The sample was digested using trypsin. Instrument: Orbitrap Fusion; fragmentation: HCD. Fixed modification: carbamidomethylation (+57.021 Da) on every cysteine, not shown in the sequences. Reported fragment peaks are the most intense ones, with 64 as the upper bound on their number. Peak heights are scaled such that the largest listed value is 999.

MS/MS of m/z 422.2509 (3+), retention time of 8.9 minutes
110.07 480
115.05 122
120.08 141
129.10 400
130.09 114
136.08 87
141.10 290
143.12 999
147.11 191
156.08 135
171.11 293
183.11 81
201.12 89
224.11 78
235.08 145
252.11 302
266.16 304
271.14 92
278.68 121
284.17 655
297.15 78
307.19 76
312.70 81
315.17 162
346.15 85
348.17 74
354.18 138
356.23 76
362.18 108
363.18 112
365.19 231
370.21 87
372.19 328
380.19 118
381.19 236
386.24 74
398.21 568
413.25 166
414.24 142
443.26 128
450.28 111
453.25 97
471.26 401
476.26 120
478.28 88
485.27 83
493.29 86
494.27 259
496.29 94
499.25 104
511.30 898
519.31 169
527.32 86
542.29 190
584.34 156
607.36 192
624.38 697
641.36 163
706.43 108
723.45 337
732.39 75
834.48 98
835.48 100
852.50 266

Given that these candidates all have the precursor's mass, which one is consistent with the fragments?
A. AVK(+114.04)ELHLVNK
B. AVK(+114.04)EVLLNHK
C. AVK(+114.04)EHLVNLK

Option B.

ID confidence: very high, 99%
Fragment assignments: 110.07 (immonium H), 129.10 (y1-H2O), 130.09 (y1-NH3), 143.12 (a2), 147.11 (y1), 171.11 (b2), 224.11 (internal NH-CO), 252.11 (internal NH), 266.16 (y2-H2O), 284.17 (y2), 312.70 (y5++), 354.18 (internal K(+114.04)E-H2O), 365.19 (internal LNH), 372.19 (internal K(+114.04)E), 381.19 (y3-NH3), 398.21 (y3), 413.25 (b3), 453.25 (internal VK(+114.04)E-H2O), 471.26 (internal VK(+114.04)E), 478.28 (internal LLNH), 493.29 (y4-H2O), 494.27 (y4-NH3), 511.30 (y4), 542.29 (b4), 584.34 (internal K(+114.04)EVL), 607.36 (y5-NH3), 624.38 (y5), 641.36 (b5), 706.43 (y6-NH3), 723.45 (y6), 834.48 (y7-H2O), 852.50 (y7)